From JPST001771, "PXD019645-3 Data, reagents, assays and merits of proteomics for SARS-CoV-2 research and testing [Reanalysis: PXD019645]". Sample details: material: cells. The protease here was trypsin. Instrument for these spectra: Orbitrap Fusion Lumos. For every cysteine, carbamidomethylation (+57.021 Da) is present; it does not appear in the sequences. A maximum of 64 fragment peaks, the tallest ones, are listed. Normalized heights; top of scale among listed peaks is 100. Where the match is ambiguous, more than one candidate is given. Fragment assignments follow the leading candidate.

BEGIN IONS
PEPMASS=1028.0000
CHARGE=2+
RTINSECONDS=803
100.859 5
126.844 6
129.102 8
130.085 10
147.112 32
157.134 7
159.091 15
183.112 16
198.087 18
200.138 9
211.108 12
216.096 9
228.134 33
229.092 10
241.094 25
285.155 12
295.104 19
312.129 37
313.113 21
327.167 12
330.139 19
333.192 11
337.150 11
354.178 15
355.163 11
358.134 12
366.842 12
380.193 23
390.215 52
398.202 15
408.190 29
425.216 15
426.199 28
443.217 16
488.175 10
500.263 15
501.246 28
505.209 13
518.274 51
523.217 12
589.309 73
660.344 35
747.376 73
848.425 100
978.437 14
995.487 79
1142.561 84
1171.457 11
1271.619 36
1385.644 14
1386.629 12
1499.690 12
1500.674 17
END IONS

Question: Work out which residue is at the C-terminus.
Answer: Lysine, K.

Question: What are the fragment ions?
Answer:
147.112 → y1+ +K
333.192 → y2+ +W
390.215 → y3+ +G
518.274 → y4+ +Q
589.309 → y5+ +A
660.344 → y6+ +A
747.376 → y7+ +S
848.425 → y8+ +T
995.487 → y9+ +F
1142.561 → y10+ +F
1385.644 → y12+ +NE
1499.690 → y13+ +N
228.134 → b2+ +LN
285.155 → b3+ +G
129.102 → y1-H2O+
130.085 → y1-NH3+
500.263 → y4-H2O+
501.246 → y4-NH3+
211.108 → b2-NH3+
354.178 → b4-H2O+
355.163 → b4-NH3+
425.216 → b5-H2O+
426.199 → b5-NH3+
200.138 → a2+
198.087 → internal GSA-H2O
216.096 → internal GSA
229.092 → internal NN
330.139 → internal NGSA
358.134 → internal NNE
159.091 → immonium W

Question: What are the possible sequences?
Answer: LNGSALNNEFFTSAAQGWK [0.99]

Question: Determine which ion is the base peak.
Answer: Ion: y8+. m/z: 848.425. Corresponds to the last 8 residues (TSAAQGWK), charge 1+.

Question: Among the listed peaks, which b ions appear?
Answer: b2 and b3.

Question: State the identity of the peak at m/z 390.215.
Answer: mz=390.215; ion=y3+; description=the last 3 residues (GWK), charge 1+